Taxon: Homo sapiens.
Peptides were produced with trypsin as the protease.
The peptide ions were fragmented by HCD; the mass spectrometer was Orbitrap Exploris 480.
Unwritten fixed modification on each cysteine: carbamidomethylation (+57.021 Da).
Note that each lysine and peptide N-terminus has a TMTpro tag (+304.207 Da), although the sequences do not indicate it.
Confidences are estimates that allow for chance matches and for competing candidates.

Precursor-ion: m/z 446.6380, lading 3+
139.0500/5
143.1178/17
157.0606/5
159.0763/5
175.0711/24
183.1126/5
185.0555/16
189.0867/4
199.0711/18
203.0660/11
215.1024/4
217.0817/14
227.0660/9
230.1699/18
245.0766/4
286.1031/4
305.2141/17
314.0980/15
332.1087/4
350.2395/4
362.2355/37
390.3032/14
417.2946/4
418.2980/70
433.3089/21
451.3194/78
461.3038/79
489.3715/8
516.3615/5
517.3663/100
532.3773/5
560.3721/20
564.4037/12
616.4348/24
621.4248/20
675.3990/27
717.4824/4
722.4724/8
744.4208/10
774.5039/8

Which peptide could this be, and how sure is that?
LVVTGLK
Conf.: high, 99%

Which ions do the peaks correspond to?
159.0763 int. TG
305.2141 intact tag
390.3032 a1
418.2980 b1
433.3089 y1-H2O
451.3194 y1
489.3715 a2
517.3663 b2
564.4037 y2
616.4348 b3
621.4248 y3
717.4824 b4
722.4724 y4
774.5039 b5

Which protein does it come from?
Titin (TTN, Q8WZ42), residues 17407 to 17413.